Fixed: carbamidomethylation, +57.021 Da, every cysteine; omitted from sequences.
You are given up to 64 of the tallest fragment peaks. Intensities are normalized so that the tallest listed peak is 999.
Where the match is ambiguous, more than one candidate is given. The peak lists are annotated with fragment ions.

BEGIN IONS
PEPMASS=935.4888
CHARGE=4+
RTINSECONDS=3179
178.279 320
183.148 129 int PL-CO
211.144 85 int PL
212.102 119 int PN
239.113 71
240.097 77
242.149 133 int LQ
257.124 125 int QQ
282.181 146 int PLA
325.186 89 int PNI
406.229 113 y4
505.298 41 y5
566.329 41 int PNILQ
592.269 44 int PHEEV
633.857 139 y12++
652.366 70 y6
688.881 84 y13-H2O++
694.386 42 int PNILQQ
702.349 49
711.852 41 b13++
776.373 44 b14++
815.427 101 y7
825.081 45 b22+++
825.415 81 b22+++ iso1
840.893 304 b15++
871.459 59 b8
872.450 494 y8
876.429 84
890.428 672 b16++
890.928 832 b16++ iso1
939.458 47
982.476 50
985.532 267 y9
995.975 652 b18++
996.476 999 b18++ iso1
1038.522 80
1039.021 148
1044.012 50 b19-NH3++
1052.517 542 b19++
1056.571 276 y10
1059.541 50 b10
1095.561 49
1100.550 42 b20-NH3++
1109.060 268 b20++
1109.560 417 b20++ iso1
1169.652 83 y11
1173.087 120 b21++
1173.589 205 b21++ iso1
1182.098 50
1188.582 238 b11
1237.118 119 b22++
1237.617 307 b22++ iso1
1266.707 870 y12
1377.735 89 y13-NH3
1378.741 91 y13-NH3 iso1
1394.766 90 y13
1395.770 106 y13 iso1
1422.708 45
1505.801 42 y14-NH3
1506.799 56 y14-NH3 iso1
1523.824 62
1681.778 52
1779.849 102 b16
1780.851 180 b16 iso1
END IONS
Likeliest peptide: GQSTDRLLSTEPHEEVPNILQQPLALGYFVSTAK
Estimated probability: 99%
Elemental formula: C166H264N44O54
Precursor error: -0.1 ppm
Explained intensity: 90%
Cleavages seen: 20 of 33
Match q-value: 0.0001
Protein: Mediator of RNA polymerase II transcription subunit 13 (MED13, Q9UHV7)
Residues: 2040-2073
Taxon: Homo sapiens
Observed mass: 3737.926 Da

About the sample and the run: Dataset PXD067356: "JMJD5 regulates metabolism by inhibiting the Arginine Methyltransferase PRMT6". The study's record names Homo sapiens and Mus musculus. Protein cleavage by trypsin. Which instrument and fragmentation? Orbitrap Fusion Lumos and HCD.